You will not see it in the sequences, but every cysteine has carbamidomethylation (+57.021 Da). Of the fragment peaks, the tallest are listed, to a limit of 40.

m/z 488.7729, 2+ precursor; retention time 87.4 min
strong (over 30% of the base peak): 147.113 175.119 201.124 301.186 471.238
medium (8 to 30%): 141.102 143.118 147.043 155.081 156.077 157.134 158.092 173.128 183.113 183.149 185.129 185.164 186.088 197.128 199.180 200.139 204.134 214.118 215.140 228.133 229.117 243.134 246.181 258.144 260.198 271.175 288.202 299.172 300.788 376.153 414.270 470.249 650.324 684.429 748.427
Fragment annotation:
147.113: y1
201.124: a2
229.117: b2
260.198: y2
376.153: b3
684.429: y6-CH4SO
748.427: y6
Top candidate: DIM(ox)EVILK (99%)
Chemical formula: C43H77N9O14S
Calculated mass: 975.5311 Da
Share of listed intensity explained: 31%
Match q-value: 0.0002
Source protein: L-2-hydroxyglutarate dehydrogenase, mitochondrial (L2hgdh, D3ZVS2)
Taxon: Rattus norvegicus
Residues the ladder does not order: D1-I2, E4-I6

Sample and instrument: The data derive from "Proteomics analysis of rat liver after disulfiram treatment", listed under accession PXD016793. Derived from Rattus norvegicus. Experimental condition: strain: Sprague-Dawley; material: liver; treatment: disulfiram; dose: 100 mg/kg body weight; medium: standard diet; time: 12 weeks. Digested with trypsin. Recorded with HCD fragmentation (instrument: Q Exactive).